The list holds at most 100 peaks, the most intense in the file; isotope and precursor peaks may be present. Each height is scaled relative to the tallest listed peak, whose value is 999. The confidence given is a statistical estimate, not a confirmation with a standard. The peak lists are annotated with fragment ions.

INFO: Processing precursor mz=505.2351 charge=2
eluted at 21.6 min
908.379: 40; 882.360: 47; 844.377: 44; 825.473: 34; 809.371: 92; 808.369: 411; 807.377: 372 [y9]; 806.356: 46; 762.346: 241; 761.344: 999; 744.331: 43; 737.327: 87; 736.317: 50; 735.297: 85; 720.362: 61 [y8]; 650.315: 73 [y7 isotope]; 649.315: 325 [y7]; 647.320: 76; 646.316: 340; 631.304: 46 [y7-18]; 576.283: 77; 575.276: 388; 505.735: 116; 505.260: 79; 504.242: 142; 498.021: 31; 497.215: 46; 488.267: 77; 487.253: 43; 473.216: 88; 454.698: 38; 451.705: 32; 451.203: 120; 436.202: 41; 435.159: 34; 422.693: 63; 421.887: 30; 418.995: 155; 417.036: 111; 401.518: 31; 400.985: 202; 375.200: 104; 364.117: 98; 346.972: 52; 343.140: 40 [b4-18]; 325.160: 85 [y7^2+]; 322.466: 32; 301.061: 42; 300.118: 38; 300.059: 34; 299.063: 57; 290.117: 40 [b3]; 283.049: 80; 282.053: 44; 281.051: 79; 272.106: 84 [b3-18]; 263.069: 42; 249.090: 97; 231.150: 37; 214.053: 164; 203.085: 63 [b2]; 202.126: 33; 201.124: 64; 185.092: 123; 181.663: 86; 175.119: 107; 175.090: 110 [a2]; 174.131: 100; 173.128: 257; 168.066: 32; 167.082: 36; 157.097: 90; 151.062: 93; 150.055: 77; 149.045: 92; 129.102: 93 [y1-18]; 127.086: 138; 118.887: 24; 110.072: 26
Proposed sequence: AMSAPSSGSSK
Confidence: 90%
Mods: none
Formula: C39H68N12O17S
Calculated mass: 1008.4546 Da
Backbone bonds with an ion: 3 of 10
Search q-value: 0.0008
Residues whose order the peaks leave open: A1-M2, P5-K11
Apparently also in the isolation window: TM[Oxidation]DAAEAER, charge 2, m/z 505.22; its peaks: y1 175.119, b2 249.090, b3 364.117, y3 375.200, y4 504.242, y5 575.276, y6 646.316, y7 761.344, y8 908.379

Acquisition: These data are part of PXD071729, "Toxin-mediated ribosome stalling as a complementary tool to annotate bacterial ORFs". The sample comes from Mycobacterium tuberculosis H37Rv. Digest: trypsin. Mass spectrometer: Orbitrap Eclipse.